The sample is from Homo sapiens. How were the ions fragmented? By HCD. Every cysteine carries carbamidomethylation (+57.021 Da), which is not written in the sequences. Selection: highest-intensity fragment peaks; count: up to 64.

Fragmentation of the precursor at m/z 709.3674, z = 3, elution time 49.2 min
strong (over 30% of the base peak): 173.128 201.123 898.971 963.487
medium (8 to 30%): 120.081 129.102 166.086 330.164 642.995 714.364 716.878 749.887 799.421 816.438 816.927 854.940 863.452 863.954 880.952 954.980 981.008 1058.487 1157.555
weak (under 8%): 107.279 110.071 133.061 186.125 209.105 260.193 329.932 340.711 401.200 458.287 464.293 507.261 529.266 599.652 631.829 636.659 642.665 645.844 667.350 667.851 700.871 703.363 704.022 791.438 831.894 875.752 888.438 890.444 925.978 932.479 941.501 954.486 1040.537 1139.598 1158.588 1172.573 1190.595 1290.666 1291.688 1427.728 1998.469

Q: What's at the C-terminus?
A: F, phenylalanine.

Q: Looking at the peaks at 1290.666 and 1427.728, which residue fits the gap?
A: The gap is 137.062, which matches histidine (H), residue mass 137.059.

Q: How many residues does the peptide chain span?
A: The peptide is 19 residues long.

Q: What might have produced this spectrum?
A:
#1 SLEAQVAHADQQLRDLGKF (firm)

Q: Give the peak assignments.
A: 110.071: imm(H); 120.081: imm(F); 166.086: y1; 173.128: a2; 201.123: b2; 330.164: b3; 401.200: b4; 529.266: b5; 599.652: y16^3; 642.665: y17^3; 642.995: y17^3 iso1; 645.844: y11^2; 703.363: p-18^3; 714.364: y12^2; 749.887: y13^2; 799.421: y14^2; 831.894: b15^2; 854.940: y15-17^2; 863.452: y15^2; 863.954: y15^2 iso1; 888.438: b16^2; 890.444: b9-17; 898.971: y16^2; 954.486: y17-18^2; 954.980: y17-17^2; 963.487: y17^2; 981.008: b18^2; 1290.666: y11; 1427.728: y12